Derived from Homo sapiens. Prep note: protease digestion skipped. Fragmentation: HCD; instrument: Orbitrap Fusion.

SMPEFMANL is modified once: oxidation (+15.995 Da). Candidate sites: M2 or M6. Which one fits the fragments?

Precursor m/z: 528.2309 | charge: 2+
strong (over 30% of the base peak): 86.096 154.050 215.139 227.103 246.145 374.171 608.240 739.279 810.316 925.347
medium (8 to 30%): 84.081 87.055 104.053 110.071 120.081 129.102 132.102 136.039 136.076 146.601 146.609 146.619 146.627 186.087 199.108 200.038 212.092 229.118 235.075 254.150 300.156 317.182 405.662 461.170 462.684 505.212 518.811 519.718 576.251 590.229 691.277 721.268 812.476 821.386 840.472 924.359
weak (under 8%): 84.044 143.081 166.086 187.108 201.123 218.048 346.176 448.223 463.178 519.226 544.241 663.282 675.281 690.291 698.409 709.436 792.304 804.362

The location is M2: SM(+15.99)PEFMANL. The evidence from b2 at 235.075, b5 at 608.240 and y7 at 821.386 fits M2 and not M6.

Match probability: 99%
Peaks accounted for: immonium E-H2O 84.044; immonium L/I 86.096; immonium N 87.055; immonium M 104.053; immonium F 120.081; y1 132.102; AN internal 186.087; PE-CO internal 199.108; PE internal 227.103; y2-NH3 229.118; b2 235.075; y2 246.145; y3-NH3 300.156; y3 317.182; PEF internal 374.171; y4 448.223; b4 461.170; PEFM internal 505.212; precursor-H2O²⁺ 519.226; precursor-NH3²⁺ 519.718; b5-CH4SO 544.241; PEFMA internal 576.251; b5-H2O 590.229; b5 608.240; b6-CH4SO 675.281; PEFMAN internal 690.291; b6-H2O 721.268; b6 739.279; b7-H2O 792.304; y7-NH3 804.362; b7 810.316; y7 821.386; b8 924.359